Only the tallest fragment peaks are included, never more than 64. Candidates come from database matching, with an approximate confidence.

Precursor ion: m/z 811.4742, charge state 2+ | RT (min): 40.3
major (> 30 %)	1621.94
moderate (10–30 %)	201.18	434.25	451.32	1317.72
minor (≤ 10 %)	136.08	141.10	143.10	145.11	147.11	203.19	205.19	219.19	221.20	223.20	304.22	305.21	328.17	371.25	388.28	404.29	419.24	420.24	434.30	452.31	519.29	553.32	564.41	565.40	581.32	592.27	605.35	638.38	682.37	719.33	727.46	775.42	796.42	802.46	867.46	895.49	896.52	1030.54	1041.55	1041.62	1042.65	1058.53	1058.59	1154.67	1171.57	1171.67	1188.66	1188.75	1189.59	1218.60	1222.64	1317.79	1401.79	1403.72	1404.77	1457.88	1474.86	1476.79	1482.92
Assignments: b1 434.25; y1 451.32; a2 553.32; y2 564.41; b2 581.32; b3 682.37; y3 727.46; b4 796.42; parent-18^2 802.46; b5 895.49; y6 1041.62; b6 1058.53; y7-17 1171.67; parent 1621.94
Match: (itraq8)-EFTNVYIK(itraq8), near certain, 99%
PTMs: an iTRAQ 8-plex tag on the N-terminus and an iTRAQ 8-plex tag on K8
Formula: C62[13C]14H120N16[15N]2O20
Share of listed intensity explained: 55%
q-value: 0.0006
Precursor neutral mass: 1620.934 Da
Order not shown by the fragments: none

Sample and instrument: organism=Homo sapiens. The peptides come from proteins digested with trypsin. Instrument | TripleTOF 5600.